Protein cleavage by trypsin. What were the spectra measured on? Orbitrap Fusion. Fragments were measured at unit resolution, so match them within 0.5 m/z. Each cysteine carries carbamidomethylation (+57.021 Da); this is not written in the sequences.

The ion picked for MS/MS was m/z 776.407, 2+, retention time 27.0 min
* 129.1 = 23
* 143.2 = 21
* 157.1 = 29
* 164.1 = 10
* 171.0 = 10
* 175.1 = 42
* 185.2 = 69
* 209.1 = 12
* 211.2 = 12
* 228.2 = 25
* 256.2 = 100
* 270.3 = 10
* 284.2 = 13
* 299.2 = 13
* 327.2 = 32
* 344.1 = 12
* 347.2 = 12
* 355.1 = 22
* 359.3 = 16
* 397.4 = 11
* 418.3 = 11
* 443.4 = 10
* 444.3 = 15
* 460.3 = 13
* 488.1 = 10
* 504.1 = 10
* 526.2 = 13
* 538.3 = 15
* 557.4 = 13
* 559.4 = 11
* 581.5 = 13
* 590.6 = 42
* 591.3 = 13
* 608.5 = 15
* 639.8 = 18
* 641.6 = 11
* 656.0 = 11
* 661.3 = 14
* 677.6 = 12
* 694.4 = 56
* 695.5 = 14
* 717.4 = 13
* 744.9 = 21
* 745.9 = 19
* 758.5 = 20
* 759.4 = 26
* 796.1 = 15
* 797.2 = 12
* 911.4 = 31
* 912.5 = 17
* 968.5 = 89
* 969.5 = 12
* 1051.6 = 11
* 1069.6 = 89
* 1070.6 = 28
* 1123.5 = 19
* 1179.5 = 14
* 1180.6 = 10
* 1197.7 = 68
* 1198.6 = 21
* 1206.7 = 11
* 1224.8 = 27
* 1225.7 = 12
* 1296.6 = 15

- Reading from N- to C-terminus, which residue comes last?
  R (arginine).

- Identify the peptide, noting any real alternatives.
  * IAAVQTGGCPHTAIR, probability 99%

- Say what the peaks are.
  b3 at 256.2 | y9 at 968.5 | y10 at 1069.6 | b2 at 185.2 | y11 at 1197.7 | y6 at 694.4 | y1 at 175.1 | a4 at 327.2 | y8 at 911.4 | y1-H2O or a2 at 157.1 | y10 iso1 at 1070.6 | a3 at 228.2 | b4 at 355.1 | y11 iso1 at 1198.6 | y8 iso1 at 912.5 | y3 at 359.3 | y12 at 1296.6 | y6 iso1 at 695.5 | y4 at 460.3 | y9 iso1 at 969.5 | y10-H2O at 1051.6 | y2-H2O at 270.3

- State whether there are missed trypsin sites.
  None present.

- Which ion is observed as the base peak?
  At m/z 256.2 the ion is b3, which denotes the first 3 residues (IAA), charge 1+.

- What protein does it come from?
  Urease accessory protein UreG (ureG, I7GA30), residues 83 to 97.

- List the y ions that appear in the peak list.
  y1, y3, y4, y6, y8, y9, y10, y11 and y12.